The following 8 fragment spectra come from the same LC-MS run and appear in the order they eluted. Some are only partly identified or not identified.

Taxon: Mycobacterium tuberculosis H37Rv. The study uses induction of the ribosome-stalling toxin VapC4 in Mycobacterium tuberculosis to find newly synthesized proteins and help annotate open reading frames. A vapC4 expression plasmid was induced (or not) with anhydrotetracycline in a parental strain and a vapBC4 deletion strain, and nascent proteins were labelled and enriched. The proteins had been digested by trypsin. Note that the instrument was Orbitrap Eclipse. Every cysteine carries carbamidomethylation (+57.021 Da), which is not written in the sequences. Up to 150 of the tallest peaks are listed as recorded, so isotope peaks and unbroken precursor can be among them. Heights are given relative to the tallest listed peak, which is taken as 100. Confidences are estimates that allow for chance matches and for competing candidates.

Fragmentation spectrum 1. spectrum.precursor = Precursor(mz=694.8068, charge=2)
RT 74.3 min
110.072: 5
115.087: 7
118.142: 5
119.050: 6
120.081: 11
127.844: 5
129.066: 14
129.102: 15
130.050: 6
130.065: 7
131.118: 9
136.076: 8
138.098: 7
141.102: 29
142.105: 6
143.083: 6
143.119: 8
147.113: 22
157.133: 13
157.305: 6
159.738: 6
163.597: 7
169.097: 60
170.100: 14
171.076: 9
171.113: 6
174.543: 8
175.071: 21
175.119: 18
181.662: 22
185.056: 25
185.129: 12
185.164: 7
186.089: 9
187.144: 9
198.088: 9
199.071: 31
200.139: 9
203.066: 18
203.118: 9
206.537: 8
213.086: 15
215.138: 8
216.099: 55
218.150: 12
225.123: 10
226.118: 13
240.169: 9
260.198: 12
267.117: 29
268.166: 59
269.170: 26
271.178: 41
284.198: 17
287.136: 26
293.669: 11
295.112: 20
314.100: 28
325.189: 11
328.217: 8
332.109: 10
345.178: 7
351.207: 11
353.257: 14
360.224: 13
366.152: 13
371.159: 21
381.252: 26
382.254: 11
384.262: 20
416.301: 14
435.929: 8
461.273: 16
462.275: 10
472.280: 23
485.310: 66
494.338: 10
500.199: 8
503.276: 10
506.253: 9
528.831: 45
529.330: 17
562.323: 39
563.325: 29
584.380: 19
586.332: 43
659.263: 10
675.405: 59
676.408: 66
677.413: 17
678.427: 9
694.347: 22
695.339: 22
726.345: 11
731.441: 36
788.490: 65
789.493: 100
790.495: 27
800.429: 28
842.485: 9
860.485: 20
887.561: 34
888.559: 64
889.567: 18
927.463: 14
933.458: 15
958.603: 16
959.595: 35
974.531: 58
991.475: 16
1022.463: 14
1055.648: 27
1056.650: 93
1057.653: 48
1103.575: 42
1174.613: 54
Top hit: M[Oxidation]FACFDQPDLK isolated at M+1
How sure: uncertain
Ions assigned: y1 +K 147.113, y2 +L 260.198, y4 +PD 472.280, y8 1022.463, b2 +M[Oxidation]F 295.112, b3 +A 366.152, y1-H2O 129.102, a2 267.117, immonium F 120.081

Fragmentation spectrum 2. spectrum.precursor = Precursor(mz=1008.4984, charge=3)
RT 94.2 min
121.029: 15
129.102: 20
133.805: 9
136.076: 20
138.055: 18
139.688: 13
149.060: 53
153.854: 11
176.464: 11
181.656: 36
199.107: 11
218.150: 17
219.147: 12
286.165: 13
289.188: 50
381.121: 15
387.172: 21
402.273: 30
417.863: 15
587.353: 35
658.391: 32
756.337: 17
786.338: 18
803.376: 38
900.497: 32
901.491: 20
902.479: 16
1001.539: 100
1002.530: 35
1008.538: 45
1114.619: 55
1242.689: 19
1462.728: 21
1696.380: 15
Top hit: AM[Oxidation]SVANNVVVDVNACGYQITNQAGQIAAK isolated at M+1
How sure: probable
Calculated mass: 3021.4648 Da
Cleavages seen: 10 of 28
Ions assigned: y2 +AK 218.150, y3 +A 289.188, y4 +I 402.273, y6 +GQ 587.353, y7 +A 658.391, y9 +NQ 900.497, y10 +T 1001.539, y11 +I 1114.619, y12 +Q 1242.689, b8 803.376, y1-H2O 129.102, b4-H2O 387.172, internal CGY 381.121, immonium Y 136.076

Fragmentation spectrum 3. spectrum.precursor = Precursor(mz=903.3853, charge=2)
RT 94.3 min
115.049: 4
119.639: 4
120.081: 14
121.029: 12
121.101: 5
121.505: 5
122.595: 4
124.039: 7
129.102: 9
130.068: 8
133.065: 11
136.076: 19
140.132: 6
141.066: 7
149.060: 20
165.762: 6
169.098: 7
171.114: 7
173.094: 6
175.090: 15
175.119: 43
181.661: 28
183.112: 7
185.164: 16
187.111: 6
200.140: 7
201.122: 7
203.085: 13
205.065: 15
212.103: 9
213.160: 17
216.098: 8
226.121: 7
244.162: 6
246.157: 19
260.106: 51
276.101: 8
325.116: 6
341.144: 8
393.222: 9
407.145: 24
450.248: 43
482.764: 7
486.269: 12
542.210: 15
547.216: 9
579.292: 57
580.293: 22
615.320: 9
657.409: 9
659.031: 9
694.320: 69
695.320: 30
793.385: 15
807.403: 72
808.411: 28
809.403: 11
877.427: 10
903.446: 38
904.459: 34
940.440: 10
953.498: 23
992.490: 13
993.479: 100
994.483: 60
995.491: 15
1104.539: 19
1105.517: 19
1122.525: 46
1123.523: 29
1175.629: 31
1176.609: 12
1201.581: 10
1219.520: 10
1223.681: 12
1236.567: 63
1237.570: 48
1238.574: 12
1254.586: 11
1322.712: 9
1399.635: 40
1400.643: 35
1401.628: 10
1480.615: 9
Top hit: MAGM[Oxidation]YNEWLDEGFAR
How sure: secure
Calculated mass: 1804.7549 Da
Cleavages seen: 13 of 14
Ions assigned: y1 +R 175.119, y2 +A 246.157, y3 +F 393.222, y4 +G 450.248, y5 +E 579.292, y6 +D 694.320, y7 +L 807.403, y8 +W 993.479, y9 +E 1122.525, y10 +N 1236.567, y11 +Y 1399.635, b2 +MA 203.085, b3 +G 260.106, b4 +M[Oxidation] 407.145, a2 175.090, internal GM[Oxidation] 205.065, internal AGM[Oxidation] 276.101, immonium F 120.081, immonium Y 136.076, y5 isotope 580.293, y6 isotope 695.320, y7 isotope 808.411, y8 isotope 994.483, y8 2nd isotope 995.491, y9 isotope 1123.523, y10 isotope 1237.570, y10 2nd isotope 1238.574, y11 isotope 1400.643

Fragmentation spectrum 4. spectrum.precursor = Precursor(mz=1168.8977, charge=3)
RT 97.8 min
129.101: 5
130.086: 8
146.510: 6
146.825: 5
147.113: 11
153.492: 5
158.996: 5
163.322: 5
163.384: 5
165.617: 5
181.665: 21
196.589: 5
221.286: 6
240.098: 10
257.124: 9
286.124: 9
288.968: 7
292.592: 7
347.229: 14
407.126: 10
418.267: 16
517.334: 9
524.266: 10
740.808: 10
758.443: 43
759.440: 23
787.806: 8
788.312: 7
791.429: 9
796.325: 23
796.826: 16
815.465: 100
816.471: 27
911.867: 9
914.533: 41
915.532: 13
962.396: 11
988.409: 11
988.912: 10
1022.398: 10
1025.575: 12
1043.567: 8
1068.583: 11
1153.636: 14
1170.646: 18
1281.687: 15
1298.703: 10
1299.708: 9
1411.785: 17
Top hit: SM[Oxidation]GDYLDSHPETNQVMTAVLQQQVGPGSVASLK isolated at M+1
How sure: probable
Calculated mass: 3502.6708 Da
Cleavages seen: 13 of 32
Ions assigned: y1 +K 147.113, y3 +SL 347.229, y4 +A 418.267, y5 +V 517.334, y8 +PGS 758.443, y9 +G 815.465, y10 +V 914.533, y12 +QQ 1170.646, y13 +Q 1298.703, y14 +L 1411.785, b4 407.126, b9 1022.398, b14(2+) 796.325, y1-NH3 130.086, y11-NH3 1025.575, y12-NH3 1153.636, y13-NH3 1281.687, b14-NH3(2+) 787.806, b18-H2O(2+) 988.409, internal QQ 257.124, y8 isotope 759.440, b14-NH3(2+) isotope 788.312, b14(2+) isotope 796.826, y9 isotope 816.471, y10 isotope 915.532, b18-H2O(2+) isotope 988.912, y13 isotope 1299.708

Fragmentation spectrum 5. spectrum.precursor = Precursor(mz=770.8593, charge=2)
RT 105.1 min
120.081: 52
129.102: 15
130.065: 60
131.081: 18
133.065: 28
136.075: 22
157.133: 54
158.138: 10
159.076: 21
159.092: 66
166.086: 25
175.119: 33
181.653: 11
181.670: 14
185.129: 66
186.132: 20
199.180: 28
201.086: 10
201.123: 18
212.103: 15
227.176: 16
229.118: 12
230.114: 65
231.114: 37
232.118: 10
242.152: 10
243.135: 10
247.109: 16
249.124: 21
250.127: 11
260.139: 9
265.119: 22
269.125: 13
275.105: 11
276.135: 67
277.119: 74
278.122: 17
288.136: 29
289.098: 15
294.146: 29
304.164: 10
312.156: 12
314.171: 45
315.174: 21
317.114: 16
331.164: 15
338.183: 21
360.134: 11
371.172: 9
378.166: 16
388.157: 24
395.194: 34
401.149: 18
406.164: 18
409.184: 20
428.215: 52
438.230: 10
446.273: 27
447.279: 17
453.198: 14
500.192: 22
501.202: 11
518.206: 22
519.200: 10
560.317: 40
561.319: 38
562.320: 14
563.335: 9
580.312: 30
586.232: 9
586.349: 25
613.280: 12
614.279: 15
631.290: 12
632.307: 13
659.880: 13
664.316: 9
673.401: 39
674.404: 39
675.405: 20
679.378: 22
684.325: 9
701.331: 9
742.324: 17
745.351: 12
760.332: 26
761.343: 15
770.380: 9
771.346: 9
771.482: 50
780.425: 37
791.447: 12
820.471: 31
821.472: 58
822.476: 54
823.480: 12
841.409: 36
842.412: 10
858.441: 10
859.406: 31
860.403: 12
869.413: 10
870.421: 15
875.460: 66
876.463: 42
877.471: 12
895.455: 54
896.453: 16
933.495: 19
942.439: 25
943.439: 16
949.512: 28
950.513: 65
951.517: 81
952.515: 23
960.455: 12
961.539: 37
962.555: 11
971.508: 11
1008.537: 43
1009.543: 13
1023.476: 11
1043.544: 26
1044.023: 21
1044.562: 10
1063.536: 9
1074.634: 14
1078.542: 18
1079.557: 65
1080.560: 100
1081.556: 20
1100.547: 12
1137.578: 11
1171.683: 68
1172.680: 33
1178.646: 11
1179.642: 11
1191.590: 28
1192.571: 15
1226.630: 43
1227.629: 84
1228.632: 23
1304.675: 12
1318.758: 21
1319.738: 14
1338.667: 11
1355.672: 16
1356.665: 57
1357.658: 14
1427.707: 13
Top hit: SAAGCALEVTWTQF
How sure: secure
Calculated mass: 1539.7028 Da
Cleavages seen: 10 of 13
Ions assigned: y1 +F 166.086, y2 +Q 294.146, y3 +T 395.194, b2 +SA 159.076, b3 +A 230.114, b6 +GCA 518.206, b7 +L 631.290, b8 +E 760.332, b9 +V 859.406, b10 +T 960.455, y2-H2O 276.135, y2-NH3 277.119, y3-NH3 378.166, y5-H2O 664.316, b3-H2O 212.103, b4-H2O 269.125, b6-H2O 500.192, b7-H2O 613.280, b8-H2O 742.324, b10-H2O 942.439, a2 131.081, internal AGC 289.098, internal ALE 314.171, internal AAGC 360.134, immonium F 120.081, immonium W 159.092, y2-NH3 isotope 278.122, internal ALE isotope 315.174, b9 isotope 860.403, b10-H2O isotope 943.439

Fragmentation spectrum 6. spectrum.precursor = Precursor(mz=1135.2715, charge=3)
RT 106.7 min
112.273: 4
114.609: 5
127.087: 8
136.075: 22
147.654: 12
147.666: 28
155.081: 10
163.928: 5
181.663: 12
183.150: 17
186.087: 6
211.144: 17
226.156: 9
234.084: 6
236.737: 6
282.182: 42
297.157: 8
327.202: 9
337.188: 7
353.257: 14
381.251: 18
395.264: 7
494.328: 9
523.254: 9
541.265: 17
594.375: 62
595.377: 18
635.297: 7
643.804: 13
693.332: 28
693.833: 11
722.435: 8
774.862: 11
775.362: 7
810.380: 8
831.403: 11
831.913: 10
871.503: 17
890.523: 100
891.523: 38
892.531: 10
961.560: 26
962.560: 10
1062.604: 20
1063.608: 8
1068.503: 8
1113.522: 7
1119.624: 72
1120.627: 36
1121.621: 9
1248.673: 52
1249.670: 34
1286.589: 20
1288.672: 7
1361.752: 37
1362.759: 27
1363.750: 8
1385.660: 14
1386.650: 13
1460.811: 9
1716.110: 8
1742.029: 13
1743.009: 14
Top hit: GPVTGEQGTGTTAEVYLPLAVLEGTAPAQPPKPR isolated at M+1
How sure: probable
Calculated mass: 3401.7831 Da
Cleavages seen: 14 of 33
Ions assigned: y5 594.375, y6 +Q 722.435, y8 +PA 890.523, y9 +A 961.560, y10 +T 1062.604, y11 +G 1119.624, y12 +E 1248.673, y13 +L 1361.752, y14 +V 1460.811, y17 +PLA 1742.029, y17(2+) 871.503, b2 +GP 155.081, b6 541.265, b14 1286.589, b15 +V 1385.660, b4-H2O 337.188, b6-H2O 523.254, b9-NH3 810.380, b12-H2O 1068.503, a2 127.087, a3 226.156, internal LP-CO 183.150, internal QG 186.087, internal LP 211.144, internal PLA 282.182, internal PAQ 297.157, internal PLAV 381.251, internal LPLA 395.264, immonium Y 136.075, y5 isotope 595.377, y8 isotope 891.523, y8 2nd isotope 892.531, y9 isotope 962.560, y10 isotope 1063.608, y11 isotope 1120.627, y11 2nd isotope 1121.621, y12 isotope 1249.670, y13 isotope 1362.759

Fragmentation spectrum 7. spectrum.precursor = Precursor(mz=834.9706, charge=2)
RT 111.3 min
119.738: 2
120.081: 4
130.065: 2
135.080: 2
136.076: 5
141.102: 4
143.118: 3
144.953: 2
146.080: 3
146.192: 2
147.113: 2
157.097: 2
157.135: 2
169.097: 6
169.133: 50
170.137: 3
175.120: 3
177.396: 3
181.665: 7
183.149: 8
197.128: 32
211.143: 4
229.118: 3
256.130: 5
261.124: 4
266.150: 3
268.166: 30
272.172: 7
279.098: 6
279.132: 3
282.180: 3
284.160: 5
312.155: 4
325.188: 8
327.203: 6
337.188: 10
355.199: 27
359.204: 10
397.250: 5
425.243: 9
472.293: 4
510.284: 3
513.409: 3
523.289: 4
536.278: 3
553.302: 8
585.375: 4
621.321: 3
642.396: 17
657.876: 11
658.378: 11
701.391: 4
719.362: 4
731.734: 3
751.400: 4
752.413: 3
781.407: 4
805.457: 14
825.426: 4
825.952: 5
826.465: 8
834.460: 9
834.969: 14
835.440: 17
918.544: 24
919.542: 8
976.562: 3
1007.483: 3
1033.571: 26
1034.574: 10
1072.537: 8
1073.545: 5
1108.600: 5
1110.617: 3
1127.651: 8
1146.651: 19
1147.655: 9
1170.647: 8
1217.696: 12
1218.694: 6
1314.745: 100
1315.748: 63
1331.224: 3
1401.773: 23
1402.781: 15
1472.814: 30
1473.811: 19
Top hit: PVASPALDLYGLLSPR
How sure: secure
Calculated mass: 1667.9247 Da
Cleavages seen: 14 of 15
Ions assigned: y1 +R 175.120, y2 +P 272.172, y3 +S 359.204, y4 +L 472.293, y5 +L 585.375, y6 +G 642.396, y7 +Y 805.457, y8 +L 918.544, y9 +D 1033.571, y10 +L 1146.651, y11 +A 1217.696, y12 +P 1314.745, y12(2+) 657.876, y13 +S 1401.773, y13(2+) 701.391, y14 +A 1472.814, b2 +PV 197.128, b3 +A 268.166, b4 +S 355.199, b6 +PA 523.289, b8 +LD 751.400, b4-H2O 337.188, a2 169.133, a4 327.203, precursor-NH3(2+) 826.465, precursor(2+) 834.969, internal PA-CO 141.102, internal PA 169.097, internal LD 229.118, internal ASP 256.130, internal PAL 282.180, immonium Y 136.076, a2 isotope 170.137, y12(2+) isotope 658.378, y8 isotope 919.542, y9 isotope 1034.574, y10 isotope 1147.655, y11 isotope 1218.694, y12 isotope 1315.748, y13 isotope 1402.781, y14 isotope 1473.811

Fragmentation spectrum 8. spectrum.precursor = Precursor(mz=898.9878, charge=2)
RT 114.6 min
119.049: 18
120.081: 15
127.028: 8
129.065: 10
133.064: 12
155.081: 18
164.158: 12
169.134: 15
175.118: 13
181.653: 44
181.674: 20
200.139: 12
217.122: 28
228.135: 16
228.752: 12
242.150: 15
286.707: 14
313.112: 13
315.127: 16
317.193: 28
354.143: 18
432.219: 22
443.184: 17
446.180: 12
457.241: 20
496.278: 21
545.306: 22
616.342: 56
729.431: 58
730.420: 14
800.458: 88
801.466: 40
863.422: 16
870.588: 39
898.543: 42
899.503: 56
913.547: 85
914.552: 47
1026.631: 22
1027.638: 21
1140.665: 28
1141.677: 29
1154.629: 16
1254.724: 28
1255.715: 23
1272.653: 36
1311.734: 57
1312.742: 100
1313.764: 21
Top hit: AGADGLGNNLLALAIDAAR isolated at M+1
How sure: secure
Calculated mass: 1794.9588 Da
Cleavages seen: 14 of 18
Ions assigned: y1 +R 175.118, y3 +AA 317.193, y4 +D 432.219, y5 +I 545.306, y6 +A 616.342, y7 +L 729.431, y8 +A 800.458, y9 +L 913.547, y10 +L 1026.631, y11 +N 1140.665, y12 +N 1254.724, y13 +G 1311.734, b2 +AG 129.065, b4 +AD 315.127, b5-H2O 354.143, internal NL-CO 200.139, internal NL 228.135, y8 isotope 801.466, y9 isotope 914.552, y10 isotope 1027.638, y11 isotope 1141.677, y13 isotope 1312.742